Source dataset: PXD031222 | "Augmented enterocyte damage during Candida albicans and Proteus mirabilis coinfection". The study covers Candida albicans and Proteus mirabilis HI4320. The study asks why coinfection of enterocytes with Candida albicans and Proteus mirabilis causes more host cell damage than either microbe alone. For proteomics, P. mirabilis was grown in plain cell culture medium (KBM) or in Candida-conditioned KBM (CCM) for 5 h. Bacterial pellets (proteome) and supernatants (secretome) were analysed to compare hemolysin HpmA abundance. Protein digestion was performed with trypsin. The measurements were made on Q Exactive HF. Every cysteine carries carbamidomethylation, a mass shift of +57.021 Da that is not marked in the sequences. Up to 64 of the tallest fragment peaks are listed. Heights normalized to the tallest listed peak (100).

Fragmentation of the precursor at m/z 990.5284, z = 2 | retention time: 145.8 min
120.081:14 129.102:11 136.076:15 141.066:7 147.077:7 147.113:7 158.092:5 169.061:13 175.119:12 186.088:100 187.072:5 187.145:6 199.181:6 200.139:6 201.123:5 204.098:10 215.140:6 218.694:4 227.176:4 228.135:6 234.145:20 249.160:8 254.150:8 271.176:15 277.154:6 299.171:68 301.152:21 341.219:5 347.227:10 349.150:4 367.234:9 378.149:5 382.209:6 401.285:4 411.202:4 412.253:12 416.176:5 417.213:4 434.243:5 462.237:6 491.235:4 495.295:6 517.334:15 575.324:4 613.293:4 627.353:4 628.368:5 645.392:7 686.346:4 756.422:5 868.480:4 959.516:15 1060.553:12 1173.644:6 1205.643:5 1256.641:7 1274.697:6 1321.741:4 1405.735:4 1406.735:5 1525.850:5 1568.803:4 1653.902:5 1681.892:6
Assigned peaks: y1 +K (147.113), y2 +S (234.145), y3 +I (347.227), y5 +GL (517.334), y6 +Q (645.392), y9 +GEQ (959.516), y10 +T (1060.553), y11 +L (1173.644), y12 +T (1274.697), y13 +M (1405.735), y14 +Y (1568.803), y15 +I (1681.892), b2 +AN (186.088), b3 +I (299.171), b4 +I (412.253), b5 +Y (575.324), y1-H2O (129.102), y6-NH3 (628.368), y7-NH3 (756.422), b2-NH3 (169.061), a2 (158.092), a3 (271.176), GE internal (187.072), TL-CO internal (187.145), II-CO internal (199.181), NI-CO internal (200.139), IS internal (201.123), TL internal (215.140), II internal (227.176), NI internal (228.135), IY-CO internal (249.160), IY internal (277.154), NII internal (341.219), TGEQ internal (416.176), immonium Y (136.076), y13 13C (1406.735)
Putative peptide: ANIIYMTLTGEQQGLISK 99%
Modifications: none
Theoretical neutral mass: 1979.0398 Da
Precursor mass error: +1.3 ppm
Explained intensity: 70%
Backbone bonds with an ion: 13 of 17
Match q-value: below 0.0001
From protein: Type VI secretion system tube protein Hcp (PMI2812, B4EZ52)
Residues: 2-19
Taxon: Proteus mirabilis
Order not shown by the fragments: A1-N2, G10-Q12, G14-L15